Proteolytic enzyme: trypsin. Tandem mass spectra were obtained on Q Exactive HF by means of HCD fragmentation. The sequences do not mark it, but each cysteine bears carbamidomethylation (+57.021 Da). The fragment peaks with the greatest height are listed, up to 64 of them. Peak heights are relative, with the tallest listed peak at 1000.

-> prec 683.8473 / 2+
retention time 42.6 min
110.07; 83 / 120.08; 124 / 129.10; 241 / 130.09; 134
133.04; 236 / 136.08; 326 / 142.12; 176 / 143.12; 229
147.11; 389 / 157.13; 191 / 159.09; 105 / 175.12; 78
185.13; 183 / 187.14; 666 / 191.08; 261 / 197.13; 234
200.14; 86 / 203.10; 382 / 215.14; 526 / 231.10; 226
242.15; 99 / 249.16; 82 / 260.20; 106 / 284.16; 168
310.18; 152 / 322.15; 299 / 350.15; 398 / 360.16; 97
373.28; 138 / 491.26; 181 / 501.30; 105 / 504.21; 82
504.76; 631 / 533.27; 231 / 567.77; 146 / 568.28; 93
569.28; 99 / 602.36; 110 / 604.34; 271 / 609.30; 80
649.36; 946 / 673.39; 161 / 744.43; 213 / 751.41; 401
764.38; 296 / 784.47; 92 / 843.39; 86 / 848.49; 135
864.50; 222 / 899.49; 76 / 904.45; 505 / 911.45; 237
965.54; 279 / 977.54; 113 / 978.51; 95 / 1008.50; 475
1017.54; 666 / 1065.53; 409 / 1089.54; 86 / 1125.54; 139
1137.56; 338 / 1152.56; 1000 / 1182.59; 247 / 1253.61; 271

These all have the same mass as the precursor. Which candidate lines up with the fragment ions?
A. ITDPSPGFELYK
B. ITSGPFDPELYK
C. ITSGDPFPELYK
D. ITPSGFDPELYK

(B)

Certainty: 99%
Annotation:
immonium F: 120.08
y1-18: 129.10
y1-17: 130.09
immonium Y: 136.08
y1: 147.11
a2: 187.14
b2-18: 197.13
b2: 215.14
b3-18: 284.16
y2: 310.18
PFD internal: 360.16
y8^2+: 504.76
y9^2+: 533.27
y5: 649.36
y6: 764.38
y7: 911.45
y8: 1008.50
y9: 1065.53
y10: 1152.56
y11: 1253.61
Looks chimeric with: LAGCTLFITGASR [z=2] - y1 175.12, b2 185.13, b3 242.15, y5 491.26, y6 604.34, y7 751.41, y8 864.50, y9 965.54, y11 1182.59